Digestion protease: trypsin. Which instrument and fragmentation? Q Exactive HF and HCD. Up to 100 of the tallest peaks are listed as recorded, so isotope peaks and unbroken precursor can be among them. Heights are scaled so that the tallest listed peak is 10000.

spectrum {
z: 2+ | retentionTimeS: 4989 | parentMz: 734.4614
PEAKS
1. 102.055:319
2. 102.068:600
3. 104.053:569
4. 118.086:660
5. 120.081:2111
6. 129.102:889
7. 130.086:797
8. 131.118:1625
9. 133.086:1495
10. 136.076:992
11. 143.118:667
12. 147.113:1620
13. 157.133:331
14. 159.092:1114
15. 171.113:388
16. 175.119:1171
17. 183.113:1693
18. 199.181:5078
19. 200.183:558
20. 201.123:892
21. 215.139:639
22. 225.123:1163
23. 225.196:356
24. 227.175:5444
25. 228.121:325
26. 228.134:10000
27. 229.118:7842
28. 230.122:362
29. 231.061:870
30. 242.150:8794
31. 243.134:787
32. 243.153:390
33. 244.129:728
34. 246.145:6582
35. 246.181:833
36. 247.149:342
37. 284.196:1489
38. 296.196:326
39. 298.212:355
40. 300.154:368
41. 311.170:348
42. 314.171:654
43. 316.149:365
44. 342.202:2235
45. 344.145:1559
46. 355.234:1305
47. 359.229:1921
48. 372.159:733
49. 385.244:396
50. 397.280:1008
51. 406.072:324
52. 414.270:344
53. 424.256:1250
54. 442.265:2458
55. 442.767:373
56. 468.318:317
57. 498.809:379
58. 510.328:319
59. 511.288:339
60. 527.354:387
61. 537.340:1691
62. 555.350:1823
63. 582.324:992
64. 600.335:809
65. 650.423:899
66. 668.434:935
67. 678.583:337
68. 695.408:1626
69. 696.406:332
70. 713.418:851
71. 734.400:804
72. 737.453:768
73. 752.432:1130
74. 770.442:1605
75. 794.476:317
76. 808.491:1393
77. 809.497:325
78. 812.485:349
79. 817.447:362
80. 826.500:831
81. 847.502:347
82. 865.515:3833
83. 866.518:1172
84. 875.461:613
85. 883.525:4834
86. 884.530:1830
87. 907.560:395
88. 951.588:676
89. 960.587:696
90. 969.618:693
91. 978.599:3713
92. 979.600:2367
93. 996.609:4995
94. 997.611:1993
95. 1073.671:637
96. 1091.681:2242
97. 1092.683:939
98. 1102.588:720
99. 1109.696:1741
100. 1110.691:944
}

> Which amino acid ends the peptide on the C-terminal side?
The residue is valine (V).

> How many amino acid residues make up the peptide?
15 residues long.

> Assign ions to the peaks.
y1+	118.086
internal LG-CO	143.118
internal LG	171.113
internal SL-H2O	183.113
a2+	199.181
a2+ isotope	200.183
internal SL	201.123
internal TL	215.139
b2+	227.175
y2-H2O+	228.134
y2-NH3+	229.118
y2-NH3+ isotope	230.122
internal LQ	242.150
internal LQ isotope	243.153
y2+	246.145
y2+ isotope	247.149
internal LGL	284.196
b3+	298.212
y3-NH3+	342.202
b4+	355.234
y3+	359.229
internal LGTL	385.244
internal LGLI	397.280
a5+	414.270
b5-H2O+	424.256
b5+	442.265
internal LILQ	468.318
a6+	527.354
b6-H2O+	537.340
b6+	555.350
b8-H2O+	695.408
b8-H2O+ isotope	696.406
b8+	713.418
b9-H2O+	808.491
b9-H2O+ isotope	809.497
b9+	826.500
b10-H2O+	865.515
b10-H2O+ isotope	866.518
b10+	883.525
b10+ isotope	884.530
b11-H2O+	978.599
b11-H2O+ isotope	979.600
b11+	996.609
b11+ isotope	997.611
b12-H2O+	1091.681
b12-H2O+ isotope	1092.683
b12+	1109.696
b12+ isotope	1110.691

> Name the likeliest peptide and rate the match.
LLAGSLGTLGLILQV
Match probability: 99%

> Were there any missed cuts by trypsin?
Missed cleavages: none.

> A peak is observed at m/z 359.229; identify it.
The peak at m/z 359.229 is assigned to y3+, which represents the last 3 residues (LQV), charge 1+.

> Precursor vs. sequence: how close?
That is an error of +0.7 ppm, since the calculated m/z is 734.4609.

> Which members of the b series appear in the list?
b2, b3, b4, b5, b6, b8, b9, b10, b11 and b12.